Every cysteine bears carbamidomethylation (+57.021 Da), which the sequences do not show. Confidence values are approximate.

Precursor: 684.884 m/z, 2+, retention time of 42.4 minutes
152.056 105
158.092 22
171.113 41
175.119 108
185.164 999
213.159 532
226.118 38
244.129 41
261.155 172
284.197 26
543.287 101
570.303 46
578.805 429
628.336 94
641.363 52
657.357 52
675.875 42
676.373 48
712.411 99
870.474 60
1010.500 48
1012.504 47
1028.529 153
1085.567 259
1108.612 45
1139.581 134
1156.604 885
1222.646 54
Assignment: LVAGGTGRPEGLNK, probability 99%
Formula: C58H101N19O19; Theoretical neutral mass: 1367.7521 Da; Cleavages seen: 7 of 13; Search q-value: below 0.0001; Taxon: Ruegeria pomeroyi
Fragment matches:
* 171.113 = int VA
* 185.164 = a2
* 213.159 = b2
* 244.129 = y2-17
* 261.155 = y2
* 284.197 = b3
* 543.287 = y11^2
* 578.805 = y12^2
* 628.336 = y13^2
* 657.357 = y6
* 675.875 = prec-18^2
* 676.373 = prec-17^2
* 712.411 = b8
* 870.474 = y8
* 1085.567 = y11
* 1108.612 = b12
* 1139.581 = y12-17
* 1156.604 = y12
* 1222.646 = b13

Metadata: Organisms in this study: Alteromonas macleodii and Ruegeria pomeroyi DSS-3. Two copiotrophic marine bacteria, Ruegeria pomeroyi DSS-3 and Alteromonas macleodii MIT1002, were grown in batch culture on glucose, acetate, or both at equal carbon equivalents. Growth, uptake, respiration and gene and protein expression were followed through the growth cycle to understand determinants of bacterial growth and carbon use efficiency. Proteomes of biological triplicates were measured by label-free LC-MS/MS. Recorded for this sample: strain: DSS-3; material: cells; medium: acetate. Proteins were digested with trypsin. Tandem mass spectra were obtained on Orbitrap Fusion.